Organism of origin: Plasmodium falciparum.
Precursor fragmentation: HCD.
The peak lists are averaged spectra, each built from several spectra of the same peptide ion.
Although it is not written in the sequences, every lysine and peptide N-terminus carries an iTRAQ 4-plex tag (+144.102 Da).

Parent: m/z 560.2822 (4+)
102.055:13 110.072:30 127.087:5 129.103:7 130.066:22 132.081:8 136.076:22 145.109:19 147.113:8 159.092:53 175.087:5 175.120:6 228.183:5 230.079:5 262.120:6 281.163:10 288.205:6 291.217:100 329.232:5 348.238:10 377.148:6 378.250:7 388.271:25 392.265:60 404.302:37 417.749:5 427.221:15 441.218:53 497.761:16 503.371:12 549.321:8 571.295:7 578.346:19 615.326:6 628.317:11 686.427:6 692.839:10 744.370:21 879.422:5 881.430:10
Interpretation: VGAENEHIFNEEFWTK
Probability: 0.99
PTMs: only the fixed ones
Chemical formula: C97[13C]6H148N24[15N]2O30
Bond coverage: 10 of 15
Stretches of unproven order: V1-N5, E12-F13
Labelled peaks:
102.055 13 Imm-E
110.072 30 Imm-H
127.087 5 ?
129.103 7 ?
130.066 22 ?
132.081 8 ?
136.076 22 ?
145.109 19 intact tag
147.113 8 ?
159.092 53 Imm-W
175.087 5 ?
175.120 6 ?
228.183 5 ?
230.079 5 ?
262.120 6 int. FN
281.163 10 y3-NH3++
288.205 6 ?
291.217 100 y1
329.232 5 ?
348.238 10 ?
377.148 6 ?
378.250 7 ?
388.271 25 ?
392.265 60 y2
404.302 37 ?
417.749 5 ?
427.221 15 ?
441.218 53 b7++
497.761 16 b8++
503.371 12 ?
549.321 8 ?
571.295 7 b9++
578.346 19 y3
615.326 6 b5
628.317 11 b10++
686.427 6 ?
692.839 10 b11++
744.370 21 b6
879.422 5 ?
881.430 10 b7